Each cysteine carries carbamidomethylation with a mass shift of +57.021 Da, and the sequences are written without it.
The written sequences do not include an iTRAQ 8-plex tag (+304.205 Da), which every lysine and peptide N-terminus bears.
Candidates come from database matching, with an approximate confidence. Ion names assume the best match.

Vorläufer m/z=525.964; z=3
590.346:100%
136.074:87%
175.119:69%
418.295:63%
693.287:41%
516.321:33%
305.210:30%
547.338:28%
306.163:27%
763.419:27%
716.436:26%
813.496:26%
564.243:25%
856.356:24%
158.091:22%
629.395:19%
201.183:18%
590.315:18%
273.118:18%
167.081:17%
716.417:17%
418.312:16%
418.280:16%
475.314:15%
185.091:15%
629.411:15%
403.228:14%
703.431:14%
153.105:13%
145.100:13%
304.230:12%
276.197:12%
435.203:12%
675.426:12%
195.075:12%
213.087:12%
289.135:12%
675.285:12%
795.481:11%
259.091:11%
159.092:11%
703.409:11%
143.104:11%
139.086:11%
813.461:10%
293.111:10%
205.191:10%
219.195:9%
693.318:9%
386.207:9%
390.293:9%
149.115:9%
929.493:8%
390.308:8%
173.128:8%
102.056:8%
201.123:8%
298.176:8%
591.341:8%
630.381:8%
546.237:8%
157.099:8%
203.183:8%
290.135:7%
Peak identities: y1 +R at 175.119, y3 +LD at 403.228, y4 +I at 516.321, y5 +I at 629.395, y6 +S at 716.436, y7 +P at 813.496, b1 +L at 418.295, b2 +E at 547.338, b4 +TD at 763.419, y1-NH3 at 158.091, y2-NH3 at 273.118, y3-NH3 at 386.207, y7-H2O at 795.481, b3-H2O at 630.381, b6-H2O at 929.493, a1 at 390.308, int(PSI) at 298.176, Imm-E at 102.056, whole tag at 305.210
Best match: LETDPSIILDR
Match probability: 99%
Next best: nothing close
Mods: only the fixed ones | Formula: C62[13C]7H118N17[15N]O23 | Calculated monoisotopic mass: 1574.8822 Da | Intensity explained: 36% | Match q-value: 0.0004 | Taxon: Felis catus

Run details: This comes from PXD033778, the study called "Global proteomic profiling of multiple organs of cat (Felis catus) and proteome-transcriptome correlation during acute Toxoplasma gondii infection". This sample is of Felis catus origin. Recorded for this sample: time: 7 days post-infection. Peptides were generated by digestion with trypsin. Note that the instrument was TripleTOF 5600.